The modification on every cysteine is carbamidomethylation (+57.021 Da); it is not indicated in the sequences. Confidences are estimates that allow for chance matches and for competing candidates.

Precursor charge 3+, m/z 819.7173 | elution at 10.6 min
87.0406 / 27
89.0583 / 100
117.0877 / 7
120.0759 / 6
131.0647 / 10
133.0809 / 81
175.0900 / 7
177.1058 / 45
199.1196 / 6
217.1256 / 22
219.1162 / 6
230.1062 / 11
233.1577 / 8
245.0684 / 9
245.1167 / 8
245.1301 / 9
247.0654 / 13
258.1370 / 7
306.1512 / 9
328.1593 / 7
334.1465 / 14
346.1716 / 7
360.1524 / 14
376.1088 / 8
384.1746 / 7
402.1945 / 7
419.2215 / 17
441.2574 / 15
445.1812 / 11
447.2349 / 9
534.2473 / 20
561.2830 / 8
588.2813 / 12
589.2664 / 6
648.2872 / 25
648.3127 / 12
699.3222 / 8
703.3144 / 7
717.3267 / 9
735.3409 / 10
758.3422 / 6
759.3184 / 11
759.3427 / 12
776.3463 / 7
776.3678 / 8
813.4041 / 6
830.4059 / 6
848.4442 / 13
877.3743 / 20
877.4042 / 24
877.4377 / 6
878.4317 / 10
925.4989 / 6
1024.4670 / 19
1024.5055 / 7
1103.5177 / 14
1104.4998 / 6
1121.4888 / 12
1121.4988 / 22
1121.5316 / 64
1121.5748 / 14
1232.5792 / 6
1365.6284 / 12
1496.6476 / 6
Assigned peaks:
419.22 → y4
534.25 → y5 +D
648.29 → y6 +N
776.35 → y7 +Q
877.40 → y8 +T
1024.47 → y9 +F
1121.53 → y10 +P
561.28 → y10++
1365.63 → y12 +DE
1496.65 → y13 +M
402.19 → b4
588.28 → b5 +W
735.34 → b6 +F
848.44 → b7 +I
258.14 → y2-NH3
758.34 → y7-H2O
759.32 → y7-NH3
1103.52 → y10-H2O
1104.50 → y10-NH3
1232.58 → y11-H2O
384.17 → b4-H2O
717.33 → b6-H2O
830.41 → b7-H2O
346.17 → internal PFT
447.23 → internal WFI
703.31 → internal PFTQND
Possible identities:
- ATTQWFILMDEPFTQNDGSQK	firm
Theoretical neutral mass: 2456.1318 Da
Precursor mass error: -0.7 ppm
Matched intensity: 36%
Bonds covered: 13 of 20
Protein match: Isoleucine--tRNA ligase (ileS, A0A1A9HE30)
Stretches of unproven order: A1-Q4, D10-E11, G18-K21

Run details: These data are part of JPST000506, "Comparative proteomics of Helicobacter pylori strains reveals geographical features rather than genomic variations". The sample: organism: Helicobacter pylori. Proteolysis was carried out with trypsin.